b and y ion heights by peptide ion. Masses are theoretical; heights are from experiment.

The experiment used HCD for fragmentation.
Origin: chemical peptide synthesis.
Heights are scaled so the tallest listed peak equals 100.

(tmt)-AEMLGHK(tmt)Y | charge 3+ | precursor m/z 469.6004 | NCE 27
182.081;6.3 [y1], 338.703;42.8 [y3²⁺], 367.213;19.0 [y4²⁺], 423.755;4.8 [y5²⁺], 430.250;23.8 [b2],
434.731;36.5 [b6²⁺], 489.276;4.8 [y6²⁺], 539.339;90.5 [y2], 561.290;50.8 [b3], 613.360;4.8 [b7²⁺],
674.374;27.0 [b4], 676.398;12.7 [y3], 731.396;100.0 [b5], 733.419;31.7 [y4], 846.503;6.3 [y5]

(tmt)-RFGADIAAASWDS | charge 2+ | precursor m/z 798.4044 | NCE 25
221.077;2.0 [y2], 386.271;2.0 [b1], 407.156;5.0 [y3], 445.258;1.0 [b6²⁺], 480.777;4.0 [b7²⁺],
494.188;3.0 [y4], 516.295;8.0 [b8²⁺], 551.814;14.0 [b9²⁺], 565.225;2.0 [y5], 595.330;21.0 [b10²⁺],
636.262;2.0 [y6], 688.370;12.0 [b11²⁺], 707.299;1.0 [y7], 745.883;100.0 [b12²⁺], 776.425;20.0 [b5],
820.384;7.0 [y8], 889.509;2.0 [b6], 960.546;3.0 [b7], 1031.583;4.0 [b8], 1102.621;6.0 [b9],
1189.653;6.0 [b10]

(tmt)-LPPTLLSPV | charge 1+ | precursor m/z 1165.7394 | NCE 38
215.139;20.0 [y2], 302.171;5.0 [y3], 343.254;100.0 [b1], 415.255;1.0 [y4], 440.307;20.0 [b2],
638.407;19.0 [b4], 726.440;2.0 [y7], 751.492;22.0 [b5], 823.492;32.0 [y8], 864.576;12.0 [b6],
951.608;7.0 [b7]

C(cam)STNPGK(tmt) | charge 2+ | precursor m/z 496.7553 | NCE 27
248.070;16.0 [b2], 322.700;4.0 [y4²⁺], 349.118;10.0 [b3], 376.276;20.0 [y1], 433.297;12.0 [y2],
463.161;14.0 [b4], 530.350;100.0 [y3], 644.393;17.0 [y4], 745.441;9.0 [y5]

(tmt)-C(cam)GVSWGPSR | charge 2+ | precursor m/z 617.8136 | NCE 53
175.119;100.0 [y1], 262.151;7.1 [y2], 359.204;11.8 [y3], 390.201;68.2 [b1], 416.225;18.8 [y4],
447.222;89.4 [b2], 546.291;45.9 [b3], 602.305;4.7 [y5], 633.323;30.6 [b4], 689.337;3.5 [y6],
845.426;2.4 [y8], 876.424;2.4 [b6]

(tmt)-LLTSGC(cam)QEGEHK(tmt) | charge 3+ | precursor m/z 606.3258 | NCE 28
257.171;100.0 [y2²⁺], 321.692;11.0 [y3²⁺], 343.254;17.0 [b1], 350.203;67.0 [y4²⁺], 376.276;69.0 [y1],
414.724;17.0 [y5²⁺], 456.338;17.0 [b2], 478.754;7.0 [y6²⁺], 513.335;68.0 [y2], 557.386;20.0 [b3],
558.769;6.0 [y7²⁺], 587.280;6.0 [y8²⁺], 630.796;6.0 [y9²⁺], 642.377;11.0 [y3], 644.418;16.0 [b4],
681.319;7.0 [y10²⁺], 699.399;39.0 [y4], 701.440;26.0 [b5], 721.351;12.0 [b11²⁺], 737.862;9.0 [y11²⁺],
828.441;13.0 [y5], 861.470;18.0 [b6], 956.500;2.0 [y6], 989.529;9.0 [b7], 1118.571;11.0 [b8],
1175.593;4.0 [b9], 1304.635;10.0 [b10]

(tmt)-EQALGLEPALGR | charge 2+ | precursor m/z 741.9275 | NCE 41
175.119;37.0 [y1], 232.140;11.0 [y2], 345.224;7.0 [y3], 359.213;45.0 [b1], 416.262;4.0 [y4],
487.271;50.0 [b2], 513.314;100.0 [y5], 558.308;49.0 [b3], 642.357;6.0 [y6], 671.393;28.0 [b4],
728.414;70.0 [b5], 755.441;4.0 [y7], 812.462;20.0 [y8], 841.498;29.0 [b6], 925.547;13.0 [y9],
970.541;35.0 [b7], 996.584;12.0 [y10], 1067.593;3.0 [b8], 1124.642;14.0 [y11], 1138.631;3.0 [b9]

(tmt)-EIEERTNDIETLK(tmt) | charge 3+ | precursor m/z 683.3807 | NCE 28
359.213;11.0 [b1], 376.276;24.0 [y1], 443.745;6.0 [b5²⁺], 472.297;5.0 [b2], 489.360;12.0 [y2],
494.269;2.0 [b6²⁺], 551.291;5.0 [b7²⁺], 590.407;25.0 [y3], 601.339;29.0 [b3], 608.804;100.0 [b8²⁺],
659.880;11.0 [y9²⁺], 665.346;7.0 [b9²⁺], 719.450;20.0 [y4], 724.401;33.0 [y10²⁺], 729.867;11.0 [b10²⁺],
730.382;25.0 [b4], 780.391;4.0 [b11²⁺], 788.923;2.0 [y11²⁺], 832.534;41.0 [y5], 836.933;4.0 [b12²⁺],
845.465;5.0 [y12²⁺]